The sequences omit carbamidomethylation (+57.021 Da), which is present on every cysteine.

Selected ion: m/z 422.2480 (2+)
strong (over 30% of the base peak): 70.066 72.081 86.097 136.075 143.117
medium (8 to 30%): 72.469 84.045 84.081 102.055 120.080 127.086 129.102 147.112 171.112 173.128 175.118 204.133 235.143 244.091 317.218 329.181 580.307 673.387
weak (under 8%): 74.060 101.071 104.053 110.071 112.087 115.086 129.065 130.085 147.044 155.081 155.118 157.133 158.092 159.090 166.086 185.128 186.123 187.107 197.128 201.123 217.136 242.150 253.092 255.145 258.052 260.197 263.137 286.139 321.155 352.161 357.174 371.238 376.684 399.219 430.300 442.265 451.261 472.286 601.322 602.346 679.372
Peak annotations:
  72.081 Imm-V
  84.081 Imm-K-NH3
  86.097 Imm-L/I
  101.071 int. AG-CO
  129.065 int. AG
  129.102 y1-H2O
  130.085 y1-NH3
  143.117 a2
  147.112 y1
  171.112 b2
  186.123 y2-H2O
  187.107 y2-NH3
  204.133 y2
  242.150 b3
  244.091 int. AGD
  286.139 int. GDL
  317.218 y3
  357.174 int. AGDL
  399.219 int. GDLL
  430.300 y4
  602.346 y6
  673.387 y7
  679.372 b8-H2O
Interpretation: AVAGDLLGK, confident, 99%
Modified residues: none
Precursor error: -5.6 ppm
Protein: SWIM-type domain-containing protein (NITMOv2_0263, A0A0K2G7W1)
Position in protein: 266-274
Organism: Nitrospira moscoviensis
Neutral mass: 842.481 Da
Residues whose order the peaks leave open: A1-V2, G4-D5

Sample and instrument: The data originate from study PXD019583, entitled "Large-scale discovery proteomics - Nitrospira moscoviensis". Sample: Nitrospira moscoviensis. The sample: run type: fraction series; strain: M-1; genome: NZ_CP011801.1; material: cells; medium: NOB mineral salts medium with nitrite; setting: membrane bioreactor, steady state; extract: soluble protein fraction, high pH reversed-phase fractionated; fraction: high pH fraction 3. The protein sample was treated with trypsin for digestion. For these measurements the instrument was Q Exactive.